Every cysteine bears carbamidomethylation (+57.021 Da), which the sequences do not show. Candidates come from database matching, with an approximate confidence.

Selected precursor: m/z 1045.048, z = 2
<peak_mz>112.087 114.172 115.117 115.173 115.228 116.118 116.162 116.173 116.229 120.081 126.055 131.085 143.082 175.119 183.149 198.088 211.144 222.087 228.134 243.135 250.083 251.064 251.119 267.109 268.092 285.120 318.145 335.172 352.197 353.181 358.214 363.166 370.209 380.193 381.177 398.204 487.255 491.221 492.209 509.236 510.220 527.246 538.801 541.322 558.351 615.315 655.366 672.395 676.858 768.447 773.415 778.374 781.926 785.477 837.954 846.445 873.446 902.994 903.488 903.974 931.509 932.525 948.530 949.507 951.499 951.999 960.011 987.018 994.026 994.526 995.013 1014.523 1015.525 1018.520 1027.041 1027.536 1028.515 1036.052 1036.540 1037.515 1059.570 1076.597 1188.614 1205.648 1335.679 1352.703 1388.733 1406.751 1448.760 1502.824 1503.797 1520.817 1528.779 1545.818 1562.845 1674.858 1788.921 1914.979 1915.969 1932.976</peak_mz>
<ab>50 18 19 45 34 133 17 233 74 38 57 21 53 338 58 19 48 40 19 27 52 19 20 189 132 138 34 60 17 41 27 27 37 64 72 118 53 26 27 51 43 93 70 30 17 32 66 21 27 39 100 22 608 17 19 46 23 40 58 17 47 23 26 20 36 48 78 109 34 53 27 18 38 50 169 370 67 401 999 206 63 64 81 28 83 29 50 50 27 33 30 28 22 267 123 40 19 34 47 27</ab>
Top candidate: [Acetyl]-QNLEPLFEQYINNLRR
Est. probability: 0.55
Alternative assignments: n/a
Precursor neutral mass: 2088.081 Da
Identified fragments: 1036.54: parent-NH3^2, 781.93: y12^2, 1036.05: parent-H2O^2, 175.12: y1, 1545.82: y12-NH3, 267.11: b2-H2O, 285.12: b2, 268.09: b2-NH3, 1562.85: y12, 398.20: b3, 773.42: y12-NH3^2, 527.25: b4, 1335.68: y10-NH3, 1188.61: y9-NH3, 960.01: y15^2, 381.18: b3-NH3, 538.80: y8^2, 655.37: y5-NH3, 1076.60: y8, 380.19: b3-H2O, 1059.57: y8-NH3, 183.15: int PL-CO, 143.08: a1, 487.26: int EPLF, 509.24: b4-H2O, 112.09: Imm-R-NH3, 952.00: y15-NH3^2 M+1, 211.14: int PL, 1915.97: b15 M+1, 931.51: y7-NH3, 846.45: y13^2, 510.22: b4-NH3, 902.99: y14^2, 1674.86: y13-NH3, 768.45: y6-NH3, 120.08: Imm-F, 370.21: a3, 951.50: y15-NH3^2, 1914.98: b15, 615.32: int PLFEQ, 541.32: y4-NH3, 1352.70: y10, 1205.65: y9, 1448.76: y11-NH3, 676.86: y10^2, 243.14: int LE, 358.21: int PLF, 948.53: y7, 778.37: int PLFEQY, 672.40: y5, 228.13: int NL, 785.48: y6, 558.35: y4

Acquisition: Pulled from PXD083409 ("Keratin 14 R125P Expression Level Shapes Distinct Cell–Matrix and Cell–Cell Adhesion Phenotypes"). Taxonomy: Homo sapiens. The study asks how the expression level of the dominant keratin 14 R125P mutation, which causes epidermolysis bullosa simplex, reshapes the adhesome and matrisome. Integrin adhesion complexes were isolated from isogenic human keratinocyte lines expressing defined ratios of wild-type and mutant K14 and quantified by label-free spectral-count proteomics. The sample: material: integrin adhesion complexes from keratinocytes; time: 72 h culture; extract: DTBP-crosslinked integrin adhesion complex isolation, in-gel trypsin digestion. Digestion protease: trypsin. Mass spectrometer: Q Exactive HF.